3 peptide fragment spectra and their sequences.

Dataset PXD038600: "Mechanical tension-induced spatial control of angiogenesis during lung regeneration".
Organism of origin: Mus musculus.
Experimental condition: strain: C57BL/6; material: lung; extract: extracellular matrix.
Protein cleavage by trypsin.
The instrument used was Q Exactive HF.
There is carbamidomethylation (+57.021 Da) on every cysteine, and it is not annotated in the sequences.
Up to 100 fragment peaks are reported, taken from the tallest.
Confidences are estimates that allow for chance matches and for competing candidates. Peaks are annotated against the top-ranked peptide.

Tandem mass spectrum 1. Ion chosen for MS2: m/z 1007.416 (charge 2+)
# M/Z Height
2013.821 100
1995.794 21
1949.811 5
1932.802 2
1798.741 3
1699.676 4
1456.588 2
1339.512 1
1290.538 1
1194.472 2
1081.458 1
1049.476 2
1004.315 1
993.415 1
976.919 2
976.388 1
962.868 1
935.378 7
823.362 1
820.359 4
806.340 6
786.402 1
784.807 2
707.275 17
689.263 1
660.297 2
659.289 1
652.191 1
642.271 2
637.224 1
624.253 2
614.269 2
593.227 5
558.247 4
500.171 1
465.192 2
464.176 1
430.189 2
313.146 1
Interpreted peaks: b4 = 430.189 | b5 = 558.247 | y4 = 593.227 | b6-NH3 = 642.271 | b6 = 659.289 | y5-H2O = 689.263 | y5 = 707.275 | b7 = 806.340 | y6 = 820.359 | y7 = 935.378 | b10 = 1194.472 | b11-NH3 = 1290.538 | y11 = 1456.588 | y13 = 1699.676 | y14 = 1798.741 | precursor = 2013.821
Proposed peptides: {"TNVDQTM[+15.9949]CLDINECER": "firm, 99%"}
Mods: oxidation on M7 | Molecular formula: C77H128N24O33S3 | Share of listed intensity explained: 74%

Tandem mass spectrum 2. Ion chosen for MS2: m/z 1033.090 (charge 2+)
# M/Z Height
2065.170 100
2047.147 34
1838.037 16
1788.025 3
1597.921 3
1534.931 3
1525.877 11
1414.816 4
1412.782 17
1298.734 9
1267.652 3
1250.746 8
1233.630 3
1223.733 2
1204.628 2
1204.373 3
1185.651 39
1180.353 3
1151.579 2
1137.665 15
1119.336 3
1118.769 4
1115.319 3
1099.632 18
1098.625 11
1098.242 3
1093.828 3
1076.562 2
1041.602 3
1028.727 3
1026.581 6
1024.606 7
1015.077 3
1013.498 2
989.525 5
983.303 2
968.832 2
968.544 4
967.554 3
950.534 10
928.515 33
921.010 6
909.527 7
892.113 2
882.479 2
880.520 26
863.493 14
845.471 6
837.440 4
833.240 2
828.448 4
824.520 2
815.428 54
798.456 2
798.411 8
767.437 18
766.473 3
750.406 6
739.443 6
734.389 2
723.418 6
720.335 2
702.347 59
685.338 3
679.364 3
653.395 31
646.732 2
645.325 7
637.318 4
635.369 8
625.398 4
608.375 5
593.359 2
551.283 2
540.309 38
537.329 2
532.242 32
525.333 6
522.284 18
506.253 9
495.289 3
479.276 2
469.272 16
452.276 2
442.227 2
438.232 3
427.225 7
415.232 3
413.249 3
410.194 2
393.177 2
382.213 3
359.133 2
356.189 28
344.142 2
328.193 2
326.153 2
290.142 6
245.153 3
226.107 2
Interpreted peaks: y2 = 290.142 | a3 = 328.193 | b3 = 356.189 | internal NQLA = 427.225 | b4 = 469.272 | y4 = 532.242 | b5 = 540.309 | a6 = 625.398 | y5 = 645.325 | b6 = 653.395 | y6 = 702.347 | a7 = 739.443 | b7-NH3 = 750.406 | b7 = 767.437 | y7-NH3 = 798.411 | y7 = 815.428 | b8-NH3 = 863.493 | b8 = 880.520 | y8 = 928.515 | b9-NH3 = 950.534 | b9 = 967.554 | y9 = 1041.602 | y10 = 1098.625 | b11 = 1137.665 | y11 = 1185.651 | b12 = 1250.746 | y12 = 1298.734 | y13 = 1412.782 | y14 = 1525.877 | y17 = 1838.037 | precursor = 2065.170
Proposed peptides: {"LNQLAINLSGIILGINQDR": "firm, 99%"}
Mods: none | Molecular formula: C90H157N27O28 | Share of listed intensity explained: 69%

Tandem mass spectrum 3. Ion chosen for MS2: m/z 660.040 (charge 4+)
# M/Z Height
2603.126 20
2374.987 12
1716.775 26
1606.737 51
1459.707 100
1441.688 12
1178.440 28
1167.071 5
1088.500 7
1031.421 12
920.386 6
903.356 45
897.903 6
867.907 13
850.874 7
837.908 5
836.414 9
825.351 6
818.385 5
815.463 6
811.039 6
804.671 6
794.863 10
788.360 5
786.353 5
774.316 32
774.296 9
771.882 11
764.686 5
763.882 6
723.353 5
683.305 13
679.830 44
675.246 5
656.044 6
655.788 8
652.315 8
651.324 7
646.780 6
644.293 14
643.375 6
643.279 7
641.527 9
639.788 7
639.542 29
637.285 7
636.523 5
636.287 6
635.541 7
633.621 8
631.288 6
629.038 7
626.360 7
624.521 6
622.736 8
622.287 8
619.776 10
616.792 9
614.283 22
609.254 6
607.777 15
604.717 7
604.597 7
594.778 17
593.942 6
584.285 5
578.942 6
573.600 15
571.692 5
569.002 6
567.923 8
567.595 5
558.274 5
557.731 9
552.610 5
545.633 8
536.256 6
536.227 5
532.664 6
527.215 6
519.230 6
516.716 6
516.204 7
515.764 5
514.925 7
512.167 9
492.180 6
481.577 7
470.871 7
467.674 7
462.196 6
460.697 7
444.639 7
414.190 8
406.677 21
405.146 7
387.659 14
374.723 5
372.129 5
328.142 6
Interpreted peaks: b7 2+ = 387.659 | internal CRP = 414.190 | b9 2+ = 516.204 | y15 3+ = 536.256 | y16 3+ = 578.942 | y11 2+ = 594.778 | b6 = 614.283 | y12 2+ = 651.324 | precursor-NH3 4+ = 655.788 | precursor-NH3 4+ M+1 = 656.044 | y13 2+ = 679.830 | b7 = 774.316 | y15-H2O 2+ = 794.863 | y16 2+ = 867.907 | b8 = 903.356 | b9 = 1031.421 | b10 = 1178.440 | y14-H2O = 1441.688 | y14 = 1459.707 | y15 = 1606.737 | y16-H2O = 1716.775
Proposed peptides: {"GAVRDDCEQM[+15.9949]TGLCSCRPGVAGPK": "good, 90%"}
Mods: oxidation on M10 | Molecular formula: C103H173N35O38S4 | Share of listed intensity explained: 44%